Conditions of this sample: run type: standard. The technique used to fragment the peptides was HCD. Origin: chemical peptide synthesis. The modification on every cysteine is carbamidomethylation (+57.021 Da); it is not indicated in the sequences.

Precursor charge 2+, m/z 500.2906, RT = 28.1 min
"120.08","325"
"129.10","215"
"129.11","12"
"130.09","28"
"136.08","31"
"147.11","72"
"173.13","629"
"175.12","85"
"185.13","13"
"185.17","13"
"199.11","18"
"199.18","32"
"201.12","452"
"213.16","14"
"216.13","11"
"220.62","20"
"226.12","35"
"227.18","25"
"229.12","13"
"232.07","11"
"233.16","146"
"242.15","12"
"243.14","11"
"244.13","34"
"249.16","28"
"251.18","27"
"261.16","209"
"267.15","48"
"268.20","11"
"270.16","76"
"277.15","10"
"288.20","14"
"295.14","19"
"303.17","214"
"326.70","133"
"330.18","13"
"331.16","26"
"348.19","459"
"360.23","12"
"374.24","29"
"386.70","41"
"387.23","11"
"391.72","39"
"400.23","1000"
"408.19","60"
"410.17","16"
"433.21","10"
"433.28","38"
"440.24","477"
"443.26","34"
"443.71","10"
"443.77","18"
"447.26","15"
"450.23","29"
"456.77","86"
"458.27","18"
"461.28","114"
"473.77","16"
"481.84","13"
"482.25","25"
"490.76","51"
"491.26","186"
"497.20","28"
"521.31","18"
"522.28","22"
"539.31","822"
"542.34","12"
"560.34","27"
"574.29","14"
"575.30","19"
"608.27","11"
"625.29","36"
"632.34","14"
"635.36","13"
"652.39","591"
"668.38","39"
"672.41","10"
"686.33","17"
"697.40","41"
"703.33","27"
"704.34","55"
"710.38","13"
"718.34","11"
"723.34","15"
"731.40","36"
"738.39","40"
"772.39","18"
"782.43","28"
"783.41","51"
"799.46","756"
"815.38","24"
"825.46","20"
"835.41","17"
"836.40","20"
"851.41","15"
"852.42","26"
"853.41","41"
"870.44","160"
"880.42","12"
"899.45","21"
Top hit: SLFIVHQR [0.99]
Modified residues: none
Chemical formula: C46H74N14O11
Monoisotopic mass: 998.5661 Da
Order not shown by the fragments: none
Labelled peaks:
175.12: y1 +R
303.17: y2 +Q
440.24: y3 +H
539.31: y4 +V
270.16: y4^2
652.39: y5 +I
326.70: y5^2
799.46: y6 +F
400.23: y6^2
456.77: y7^2 +L
201.12: b2 +SL
348.19: b3 +F
461.28: b4 +I
560.34: b5 +V
697.40: b6 +H
825.46: b7 +Q
522.28: y4-17
635.36: y5-17
782.43: y6-17
391.72: y6-17^2
330.18: b3-18
542.34: b5-18
173.13: a2
433.28: a4
185.17: internal-IV-28
213.16: internal-IV
233.16: internal-LF-28
261.16: internal-LF
360.23: internal-FIV
120.08: Imm-F
129.11: Imm-R